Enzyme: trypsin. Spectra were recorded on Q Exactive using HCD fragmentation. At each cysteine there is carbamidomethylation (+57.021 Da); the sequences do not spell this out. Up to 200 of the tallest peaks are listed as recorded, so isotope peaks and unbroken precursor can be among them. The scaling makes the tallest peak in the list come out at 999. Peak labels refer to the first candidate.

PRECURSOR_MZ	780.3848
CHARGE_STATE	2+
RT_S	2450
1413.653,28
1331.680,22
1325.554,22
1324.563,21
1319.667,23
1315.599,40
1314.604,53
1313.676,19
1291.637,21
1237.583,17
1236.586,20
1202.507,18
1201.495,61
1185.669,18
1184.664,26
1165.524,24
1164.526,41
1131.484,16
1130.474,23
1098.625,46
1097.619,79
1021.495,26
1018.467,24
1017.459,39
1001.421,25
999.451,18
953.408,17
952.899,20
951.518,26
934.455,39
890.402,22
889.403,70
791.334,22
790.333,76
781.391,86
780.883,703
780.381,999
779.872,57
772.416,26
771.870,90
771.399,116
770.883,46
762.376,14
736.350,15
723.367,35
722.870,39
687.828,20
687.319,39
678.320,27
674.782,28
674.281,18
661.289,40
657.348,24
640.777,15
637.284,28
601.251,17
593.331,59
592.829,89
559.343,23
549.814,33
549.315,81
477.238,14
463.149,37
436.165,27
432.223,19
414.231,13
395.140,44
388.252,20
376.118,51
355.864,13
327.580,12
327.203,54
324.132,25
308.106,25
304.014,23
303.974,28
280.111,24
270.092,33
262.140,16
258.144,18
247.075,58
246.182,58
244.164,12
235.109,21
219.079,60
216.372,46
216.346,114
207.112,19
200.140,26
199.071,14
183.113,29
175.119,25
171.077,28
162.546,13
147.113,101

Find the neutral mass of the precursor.
Using (m/z − 1.00728) × 2, the mass is 1558.755 Da.

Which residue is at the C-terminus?
Lysine [K].

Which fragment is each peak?
y1 at 147.113, y2 at 246.182, y5 at 559.343, y10 at 1097.619, y10^2+ at 549.315, y11 at 1184.664, y11^2+ at 592.829, y12 at 1313.676, y12^2+ at 657.348, y13^2+ at 722.870, b2 at 247.075, b3 at 376.118, b4 at 463.149, b9 at 1001.421, b10 at 1130.474, b11 at 1201.495, b11^2+ at 601.251, b12 at 1314.604, b13 at 1413.653, a2 at 219.079, prec-NH3^2+ at 771.870, prec^2+ at 780.381, int(PTK) at 327.203, y10^2+ isotope at 549.814, y11^2+ isotope at 593.331, y13^2+ isotope at 723.367, prec^2+ isotope at 780.883, prec^2+ 2nd isotope at 781.391, y10 isotope at 1098.625, b10 isotope at 1131.484, y11 isotope at 1185.669, b11 isotope at 1202.507, b12 isotope at 1315.599

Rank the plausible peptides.
DMESPTKPDEALVK [0.99]

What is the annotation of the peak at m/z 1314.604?
The peak at m/z 1314.604 is assigned to b12, which represents the first 12 residues (DMESPTKPDEAL), charge 1+.

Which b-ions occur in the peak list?
b2, b3, b4, b9, b10, b11, b12 and b13.

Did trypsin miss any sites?
None were missed.